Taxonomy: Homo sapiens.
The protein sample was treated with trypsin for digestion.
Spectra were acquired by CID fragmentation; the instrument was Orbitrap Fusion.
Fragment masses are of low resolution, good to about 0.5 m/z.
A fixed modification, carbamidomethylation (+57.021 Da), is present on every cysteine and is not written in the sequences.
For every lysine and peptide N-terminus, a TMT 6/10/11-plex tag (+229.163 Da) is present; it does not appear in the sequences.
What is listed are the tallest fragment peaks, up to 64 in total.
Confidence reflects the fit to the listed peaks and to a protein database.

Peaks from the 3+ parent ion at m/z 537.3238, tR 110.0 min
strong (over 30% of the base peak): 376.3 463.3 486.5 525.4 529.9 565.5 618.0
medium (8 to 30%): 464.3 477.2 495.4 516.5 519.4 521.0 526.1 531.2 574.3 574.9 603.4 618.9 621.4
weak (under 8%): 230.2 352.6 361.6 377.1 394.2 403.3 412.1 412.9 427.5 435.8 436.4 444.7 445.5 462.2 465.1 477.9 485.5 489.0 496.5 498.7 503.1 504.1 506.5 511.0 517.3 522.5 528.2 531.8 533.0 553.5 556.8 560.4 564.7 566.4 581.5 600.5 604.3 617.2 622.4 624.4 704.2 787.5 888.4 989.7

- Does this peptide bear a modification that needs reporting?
  No, none.

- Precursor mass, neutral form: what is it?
  1608.950 Da, from (m/z − 1.00728) × 3.

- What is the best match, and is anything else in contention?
  ALPIYTTSASK (prob. 0.99)

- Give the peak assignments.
  361.6 = y5^2+, 376.3 = y1, 377.1 = y1 13C, 435.8 = b6-H2O^2+, 444.7 = b6^2+, 463.3 = y2, 464.3 = y2 13C, 486.5 = b7-H2O^2+, 495.4 = b7^2+, 529.9 = b8-H2O^2+, 565.5 = b9-H2O^2+, 574.3 = b9^2+, 603.4 = y4-H2O, 618.0 = b10^2+, 621.4 = y4, 622.4 = y4 13C, 624.4 = b4, 787.5 = b5, 888.4 = b6

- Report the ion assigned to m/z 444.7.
  The annotation at m/z 444.7 is b6^2+, which stands for the first 6 residues (ALPIYT), charge 2+.

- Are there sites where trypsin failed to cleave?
  There are none.

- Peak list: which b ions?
  b4, b5, b6, b7, b9 and b10.